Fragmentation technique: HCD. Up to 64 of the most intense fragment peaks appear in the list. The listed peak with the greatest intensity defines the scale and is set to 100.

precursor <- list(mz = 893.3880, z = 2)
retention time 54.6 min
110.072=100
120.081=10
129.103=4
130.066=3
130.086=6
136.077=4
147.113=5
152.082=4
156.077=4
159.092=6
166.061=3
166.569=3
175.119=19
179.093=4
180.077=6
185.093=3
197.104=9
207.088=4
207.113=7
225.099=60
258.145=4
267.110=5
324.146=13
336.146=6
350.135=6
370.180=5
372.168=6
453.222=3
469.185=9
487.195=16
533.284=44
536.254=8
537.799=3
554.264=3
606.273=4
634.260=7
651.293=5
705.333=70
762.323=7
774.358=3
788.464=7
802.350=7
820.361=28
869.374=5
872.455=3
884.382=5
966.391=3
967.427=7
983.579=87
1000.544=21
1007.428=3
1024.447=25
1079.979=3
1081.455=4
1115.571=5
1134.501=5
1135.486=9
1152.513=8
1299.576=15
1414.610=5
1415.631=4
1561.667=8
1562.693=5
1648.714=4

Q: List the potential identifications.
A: HSFDFQGFN[+0.9840]GDWTAR
How sure: very strong, 99%

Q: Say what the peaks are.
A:
Imm-H 110.072
Imm-F 120.081
Imm-W 159.092
y1 175.119
a2 197.104
b2-H2O 207.088
b2 225.099
SFD internal 350.135
b3 372.168
b4-H2O 469.185
b4 487.195
y4 533.284
b5 634.260
y6 705.333
b6 762.323
y7-H2O 802.350
y7 820.361
precursor-H2O(2+) 884.382
y8 967.427
y9-NH3 1007.428
y9 1024.447
b9 1081.455
y10-H2O 1134.501
y10-NH3 1135.486
y10 1152.513
y11 1299.576
y12 1414.610
y13 1561.667
y14 1648.714

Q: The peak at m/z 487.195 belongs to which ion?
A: The ion at m/z 487.195 is b4, corresponding to the first 4 residues (HSFD), charge 1+.

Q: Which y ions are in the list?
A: y1, y4, y6, y7, y8, y9, y10, y11, y12, y13 and y14.

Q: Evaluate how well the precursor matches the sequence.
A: m/z (calc) = 893.3844; error = +4.0 ppm.